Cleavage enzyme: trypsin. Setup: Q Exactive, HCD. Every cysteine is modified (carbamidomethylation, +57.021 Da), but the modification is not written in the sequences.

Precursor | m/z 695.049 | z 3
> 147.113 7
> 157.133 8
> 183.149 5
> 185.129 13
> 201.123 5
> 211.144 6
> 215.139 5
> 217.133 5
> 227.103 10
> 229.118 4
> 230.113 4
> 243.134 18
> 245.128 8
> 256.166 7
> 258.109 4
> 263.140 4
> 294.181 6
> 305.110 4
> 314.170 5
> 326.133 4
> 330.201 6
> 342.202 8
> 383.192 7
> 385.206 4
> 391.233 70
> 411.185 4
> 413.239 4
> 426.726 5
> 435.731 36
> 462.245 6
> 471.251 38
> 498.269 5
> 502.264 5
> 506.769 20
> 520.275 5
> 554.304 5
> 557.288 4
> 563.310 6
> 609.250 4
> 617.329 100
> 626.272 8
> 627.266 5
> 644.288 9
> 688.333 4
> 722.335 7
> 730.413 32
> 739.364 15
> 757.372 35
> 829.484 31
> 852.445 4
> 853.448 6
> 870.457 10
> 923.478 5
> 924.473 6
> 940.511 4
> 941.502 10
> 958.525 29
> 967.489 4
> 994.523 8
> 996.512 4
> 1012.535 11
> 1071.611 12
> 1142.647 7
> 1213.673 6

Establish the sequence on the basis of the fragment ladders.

The precursor ion (m/z 695.049, charge 3+) has a neutral mass of 2082.125 Da.

y ladder as read from the C-terminus, with water plus a proton (19.018) as the base:
y1 147.113: +128.095 = K
y2 294.181: +147.068 = F
y3 391.233: +97.052 = P
y4 520.275: +129.042 = E
y5 617.329: +97.054 = P
y6 730.413: +113.084 = L/I
y7 829.484: +99.071 = V
y8 958.525: +129.041 = E
y9 1071.611: +113.086 = L/I
y10 1142.647: +71.036 = A
y11 1213.673: +71.026 = A
MH+ - last y ion: 869.46 = a stretch that the mass alone does not identify

The b ions, taken from the N-terminus, build up from a proton (1.007):
b2 258.109: +257.102 = a gap that could be A + W, or C(+57.02) + P, or E + Q
b 644.288: +386.179 = a stretch that the mass alone does not identify
b 757.372: +113.084 = L/I
b 870.457: +113.085 = L/I
b 941.502: +71.045 = A
b 1012.535: +71.033 = A

Putting the steps together: [257.102 Da][386.179 Da]LLAALEVLPEPFK. This is not a full sequence. L stands for leucine or isoleucine, which have the same mass.

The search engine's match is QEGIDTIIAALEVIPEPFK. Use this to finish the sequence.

257.102 = QE (calculated 257.101)
386.179 = GIDT (calculated 386.180)
The peptide's calculated mass is 2082.125 Da.

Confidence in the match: secure
Ion assignments: y1 at 147.113; int IA-CO at 157.133; int IP-CO at 183.149; int IA at 185.129; int ID-CO at 201.123; int IP at 211.144; int TI at 215.139; int PF-CO at 217.133; int PE at 227.103; int ID at 229.118; a2 at 230.113; int LE at 243.134; int PF at 245.128; int IAA at 256.166; b2 at 258.109; y2 at 294.181; int ALE at 314.170; int LEV at 342.202; int AALE at 385.206; y3 at 391.233; b4-NH3 at 411.185; int ALEV at 413.239; y8-NH3^2+ at 471.251; y4-H2O at 502.264; y4 at 520.275; y10-NH3^2+ at 563.310; y5 at 617.329; b6-H2O at 626.272; b6-NH3 at 627.266; b6 at 644.288; y6 at 730.413; b7-H2O at 739.364; b7 at 757.372; y7 at 829.484; b8-H2O at 852.445; b8 at 870.457; b9-H2O at 923.478; b9-NH3 at 924.473; y8-H2O at 940.511; b9 at 941.502; y8 at 958.525; b10-H2O at 994.523; b10 at 1012.535; y9 at 1071.611; y10 at 1142.647; y11 at 1213.673